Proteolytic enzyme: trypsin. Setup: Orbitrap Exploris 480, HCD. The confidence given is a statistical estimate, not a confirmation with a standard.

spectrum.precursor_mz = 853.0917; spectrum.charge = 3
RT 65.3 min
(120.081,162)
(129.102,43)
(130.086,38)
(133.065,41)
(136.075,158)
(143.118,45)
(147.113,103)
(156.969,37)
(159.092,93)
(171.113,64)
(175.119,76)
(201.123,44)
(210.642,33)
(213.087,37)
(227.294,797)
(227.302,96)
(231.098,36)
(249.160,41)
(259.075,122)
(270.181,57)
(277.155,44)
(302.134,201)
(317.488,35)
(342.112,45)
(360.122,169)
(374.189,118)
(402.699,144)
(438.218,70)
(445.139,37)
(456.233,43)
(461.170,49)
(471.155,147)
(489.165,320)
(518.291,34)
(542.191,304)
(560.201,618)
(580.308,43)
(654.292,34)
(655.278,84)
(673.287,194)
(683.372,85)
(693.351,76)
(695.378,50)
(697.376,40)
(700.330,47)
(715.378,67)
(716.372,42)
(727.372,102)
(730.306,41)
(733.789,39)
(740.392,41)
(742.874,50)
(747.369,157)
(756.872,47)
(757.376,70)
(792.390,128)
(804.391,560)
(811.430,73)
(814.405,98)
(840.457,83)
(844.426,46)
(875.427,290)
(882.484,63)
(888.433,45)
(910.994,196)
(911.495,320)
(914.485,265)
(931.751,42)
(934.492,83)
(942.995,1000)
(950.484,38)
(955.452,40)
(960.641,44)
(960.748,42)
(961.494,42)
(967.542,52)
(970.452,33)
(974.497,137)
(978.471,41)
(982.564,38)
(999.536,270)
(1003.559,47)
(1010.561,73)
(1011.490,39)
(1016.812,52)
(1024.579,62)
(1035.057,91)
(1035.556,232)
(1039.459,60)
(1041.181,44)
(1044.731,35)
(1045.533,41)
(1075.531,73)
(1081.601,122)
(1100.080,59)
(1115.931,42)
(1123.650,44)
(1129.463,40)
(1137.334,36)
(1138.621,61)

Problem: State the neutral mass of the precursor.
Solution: 2556.253 Da, calculated as (m/z − 1.00728) × 3.

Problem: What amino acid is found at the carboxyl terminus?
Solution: Lysine, symbol K.

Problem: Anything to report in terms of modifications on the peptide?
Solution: The answer is yes: cyclisation to pyroglutamate on the N-terminus, oxidation on M2 and oxidation on M21.

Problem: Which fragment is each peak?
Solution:
147.113 y1 +K
747.369 y6
374.189 y6^2
804.391 y7 +G
402.699 y7^2
875.427 y8 +A
438.218 y8^2
974.497 y9 +V
1045.533 y10 +A
715.378 y13^2 +RDL
914.485 y17^2
942.995 y18^2 +G
999.536 y19^2 +I
1035.057 y20^2 +A
259.075 b2 +[-17.0265]-QM[+15.9949]
360.122 b3 +T
489.165 b4 +E
560.201 b5 +A
673.287 b6 +I
730.306 b7 +G
700.330 b13^2
756.872 b14^2 +L
792.390 b15^2 +A
129.102 y1-H2O
130.086 y1-NH3
683.372 y6-CH4SO
740.392 y7-CH4SO
811.430 y8-CH4SO
882.484 y17-CH4SO^2
910.994 y18-CH4SO^2
967.542 y19-CH4SO^2
342.112 b3-H2O
471.155 b4-H2O
542.191 b5-H2O
655.278 b6-H2O
461.170 a4
143.118 int(IG-CO)
171.113 int(IG)
213.087 int(TE-H2O)
231.098 int(TE)
302.134 int(TEA)
757.376 b14^2 isotope
911.495 y18-CH4SO^2 isotope

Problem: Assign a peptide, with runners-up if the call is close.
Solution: [-17.0265]-QM[+15.9949]TEAIGPSTIRDLAVAGPEM[+15.9949]QVK (near certain, 99%)

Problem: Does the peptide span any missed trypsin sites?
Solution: Cleavage was missed after R12, for a total of 1.

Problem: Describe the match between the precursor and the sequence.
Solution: With a calculated m/z of 853.0927, the error comes to -1.2 ppm.

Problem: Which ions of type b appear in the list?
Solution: b2, b3, b4, b5, b6, b7, b13, b14 and b15.

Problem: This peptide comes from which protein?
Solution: Major vault protein (MVP, Q14764), residues 797 to 820.